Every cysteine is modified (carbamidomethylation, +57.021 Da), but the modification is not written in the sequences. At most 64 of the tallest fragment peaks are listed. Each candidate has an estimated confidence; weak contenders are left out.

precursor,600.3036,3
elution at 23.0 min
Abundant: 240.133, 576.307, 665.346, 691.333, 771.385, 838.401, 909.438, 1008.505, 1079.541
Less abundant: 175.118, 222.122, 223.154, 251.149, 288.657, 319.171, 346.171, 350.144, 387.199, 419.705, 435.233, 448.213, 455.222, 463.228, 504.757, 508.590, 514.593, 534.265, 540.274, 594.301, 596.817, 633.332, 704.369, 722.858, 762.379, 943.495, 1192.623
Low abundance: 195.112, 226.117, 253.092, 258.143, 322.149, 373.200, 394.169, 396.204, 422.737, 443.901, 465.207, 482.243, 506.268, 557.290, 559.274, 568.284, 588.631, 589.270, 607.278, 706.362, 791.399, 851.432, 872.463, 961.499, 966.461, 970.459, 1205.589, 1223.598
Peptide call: EKPDHLAVAFDKEGSR
Chance of being right: 99%
Competing matches: none found
Calculated monoisotopic mass: 1797.9010 Da | Precursor mass error: -6.7 ppm | Explained intensity: 88% | Measured neutral mass: 1797.889 Da | Residues the ladder does not order: G14-S15
Assigned peaks:
| m/z | ion |
|---|---|
| 1079.541 | y10 |
| 771.385 | y14 2+ |
| 909.438 | y8 |
| 240.133 | b2-H2O |
| 576.307 | y5 |
| 838.401 | y7 |
| 1008.505 | y9 |
| 665.346 | y12 2+ |
| 691.333 | y6 |
| 448.213 | y4 |
| 514.593 | y14 3+ |
| 594.301 | parent-H2O 3+ |
| 1192.623 | y11 |
| 534.265 | int PDHLA |
| 350.144 | int PDH |
| 319.171 | y3 |
| 633.332 | int PDHLAV |
| 463.228 | int PDHL |
| 455.222 | y8 2+ |
| 288.657 | y5 2+ |
| 762.379 | y14-H2O 2+ |
| 722.858 | y13 2+ |
| 251.149 | int HL |
| 596.817 | y11 2+ |
| 540.274 | y10 2+ |
| 346.171 | y6 2+ |
| 175.118 | y1 |
| 223.154 | int HL-CO |
| 943.495 | b9-H2O |
| 504.757 | y9 2+ |
| 387.199 | b7-H2O 2+ |
| 419.705 | y7 2+ |
| 557.290 | y15 3+ |
| 1223.598 | b11 |
| 589.270 | b5-H2O |
| 253.092 | int DH |
| 872.463 | b8-H2O |
| 1205.589 | b11-H2O |
| 396.204 | b7 2+ |
| 559.274 | y5-NH3 |
| 482.243 | y13 3+ |
| 258.143 | b2 |
| 791.399 | b7 |
| 961.499 | b9 |
| 607.278 | b5 |

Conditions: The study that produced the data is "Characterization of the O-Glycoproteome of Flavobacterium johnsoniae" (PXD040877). Organism: Flavobacterium johnsoniae UW101. Recorded for this sample: strain: UW101; material: soluble fraction; extract: SDS-PAGE gel bands, trypsin digest. Enzyme used for proteolysis: trypsin. Source instrument: Orbitrap Fusion Lumos.